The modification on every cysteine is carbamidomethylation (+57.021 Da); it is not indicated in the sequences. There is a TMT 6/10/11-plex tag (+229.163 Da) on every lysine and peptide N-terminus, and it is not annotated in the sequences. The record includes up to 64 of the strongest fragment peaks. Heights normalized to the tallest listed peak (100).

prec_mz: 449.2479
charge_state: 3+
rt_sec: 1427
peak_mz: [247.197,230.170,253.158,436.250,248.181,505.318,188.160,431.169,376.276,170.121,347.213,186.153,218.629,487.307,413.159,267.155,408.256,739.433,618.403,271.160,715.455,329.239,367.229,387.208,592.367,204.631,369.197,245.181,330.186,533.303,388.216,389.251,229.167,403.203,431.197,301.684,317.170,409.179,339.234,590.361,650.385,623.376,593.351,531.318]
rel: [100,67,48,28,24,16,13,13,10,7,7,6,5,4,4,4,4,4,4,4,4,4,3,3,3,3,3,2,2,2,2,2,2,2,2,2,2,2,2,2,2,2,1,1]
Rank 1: HS[Phospho]PPIEK
Estimated probability: 0.99
Modifications: phosphorylation on S2; Chemical formula: C52[13C]8H99N12[15N]2O18P; Monoisotopic mass: 1344.7208 Da; Precursor mass error: +0.8 ppm; Matched intensity: 35%; Backbone bonds with an ion: 5 of 6; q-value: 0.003; Protein match: mRNA-decapping enzyme 1B (DCP1B, Q8IZD4); Protein positions: 282-288; Neutral mass: 1344.722 Da; Residues whose order the peaks leave open: S2-P3
Fragment matches: 218.629 [b2-H3PO4^2], 230.170 [cleaved tag], 267.155 [b3-H3PO4^2], 339.234 [a1], 367.229 [b1], 376.276 [y1], 436.250 [b2-H3PO4], 487.307 [y2-H2O], 505.318 [y2], 533.303 [b3-H3PO4], 618.403 [y3], 715.455 [y4]

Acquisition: Species sampled: Homo sapiens. The study asks how the orphan receptor GPR146 shapes protein abundance and phosphorylation signalling in human SGBS preadipocytes. Control and GPR146 knockdown cells (three replicates each) were multiplexed with TMT6plex and analysed as total proteome input and as TiO2-enriched phosphopeptides, each fractionated by high-pH reversed phase. Sample conditions: strain: SGBS; material: preadipocyte cells; extract: TiO2-enriched phosphopeptides; multiplexed conditions: control and GPR146 knockdown, 3 replicates each. Protein cleavage by trypsin. How were the spectra acquired? On Orbitrap Fusion Lumos, using HCD.